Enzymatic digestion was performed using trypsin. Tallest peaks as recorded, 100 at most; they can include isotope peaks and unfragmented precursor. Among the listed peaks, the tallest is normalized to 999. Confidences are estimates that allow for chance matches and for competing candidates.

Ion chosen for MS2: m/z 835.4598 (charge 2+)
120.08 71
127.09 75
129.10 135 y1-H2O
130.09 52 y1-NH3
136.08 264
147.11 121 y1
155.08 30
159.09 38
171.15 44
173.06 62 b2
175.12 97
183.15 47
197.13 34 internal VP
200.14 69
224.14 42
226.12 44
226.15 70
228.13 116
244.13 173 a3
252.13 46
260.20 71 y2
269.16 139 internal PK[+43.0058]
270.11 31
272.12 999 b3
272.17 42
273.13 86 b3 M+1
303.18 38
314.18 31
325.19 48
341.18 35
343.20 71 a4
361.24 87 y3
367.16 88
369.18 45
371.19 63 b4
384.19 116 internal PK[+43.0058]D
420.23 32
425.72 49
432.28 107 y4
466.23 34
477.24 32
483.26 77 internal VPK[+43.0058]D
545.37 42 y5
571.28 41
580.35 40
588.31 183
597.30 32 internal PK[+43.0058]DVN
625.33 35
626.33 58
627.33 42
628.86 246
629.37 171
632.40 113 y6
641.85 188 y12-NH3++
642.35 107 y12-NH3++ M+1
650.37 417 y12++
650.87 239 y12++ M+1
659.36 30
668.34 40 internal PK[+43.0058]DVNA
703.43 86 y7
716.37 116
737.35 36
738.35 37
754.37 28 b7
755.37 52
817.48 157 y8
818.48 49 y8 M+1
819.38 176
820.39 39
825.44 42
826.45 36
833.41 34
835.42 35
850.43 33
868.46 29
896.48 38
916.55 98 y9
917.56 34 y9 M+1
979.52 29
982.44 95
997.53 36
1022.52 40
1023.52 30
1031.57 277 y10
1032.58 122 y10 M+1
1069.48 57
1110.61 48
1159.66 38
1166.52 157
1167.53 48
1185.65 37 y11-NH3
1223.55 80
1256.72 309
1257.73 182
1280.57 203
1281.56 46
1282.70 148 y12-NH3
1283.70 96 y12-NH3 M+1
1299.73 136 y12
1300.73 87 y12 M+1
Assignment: GDVVPK[+43.0058]DVNASIATIK
Estimated probability: 90%
Molecular formula: C72H124N20O25
Error: +0.2 ppm
Explained intensity: 52%
Bond coverage: 13 of 15
Stretches of unproven order: G1-D2, P5-K6